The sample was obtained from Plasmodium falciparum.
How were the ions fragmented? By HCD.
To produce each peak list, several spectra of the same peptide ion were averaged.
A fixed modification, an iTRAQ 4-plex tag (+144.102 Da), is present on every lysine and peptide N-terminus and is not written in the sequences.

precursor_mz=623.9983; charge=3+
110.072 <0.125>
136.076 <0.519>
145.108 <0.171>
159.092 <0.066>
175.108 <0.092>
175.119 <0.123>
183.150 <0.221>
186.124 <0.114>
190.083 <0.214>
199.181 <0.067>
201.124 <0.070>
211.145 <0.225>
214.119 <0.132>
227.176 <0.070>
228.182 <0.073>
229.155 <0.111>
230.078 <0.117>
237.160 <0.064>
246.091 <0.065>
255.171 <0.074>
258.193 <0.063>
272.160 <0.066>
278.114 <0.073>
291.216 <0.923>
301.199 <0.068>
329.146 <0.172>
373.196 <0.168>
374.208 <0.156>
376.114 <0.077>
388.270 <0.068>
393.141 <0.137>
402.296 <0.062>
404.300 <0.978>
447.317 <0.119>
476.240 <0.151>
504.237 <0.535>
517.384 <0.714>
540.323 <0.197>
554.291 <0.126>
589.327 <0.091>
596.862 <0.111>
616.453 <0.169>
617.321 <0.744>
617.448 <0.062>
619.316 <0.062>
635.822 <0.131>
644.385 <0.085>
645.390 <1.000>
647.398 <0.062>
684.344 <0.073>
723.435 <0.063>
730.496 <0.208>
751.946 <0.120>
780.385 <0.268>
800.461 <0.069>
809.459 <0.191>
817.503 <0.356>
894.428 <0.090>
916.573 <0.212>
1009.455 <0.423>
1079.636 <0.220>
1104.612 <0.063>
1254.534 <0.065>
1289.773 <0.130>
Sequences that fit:
1. NNMLYNDMNVLLK (prob. 99%)
Mods: only the fixed ones
Cleavages seen: 11 of 12
Order not fixed by the main ion series: N1-N2
Peak labels: y2 (404.30); y1 (291.22); b4 (617.32); y3 (517.38); b3 (504.24); immonium Y (136.08); b7 (1009.46); b5 (780.39); y5 (730.50); tag ion (145.11); y4 (616.45); b2 (373.20); a3 (476.24); internal-YND (393.14); internal-NV (214.12); internal-ND (230.08); internal-NV-CO (186.12); a4 (589.33); b6 (894.43); internal-YN (278.11); internal-LL (227.18); internal-LL-CO (199.18); internal-NM (246.09); b9 (1254.53); y4 isotope (617.45)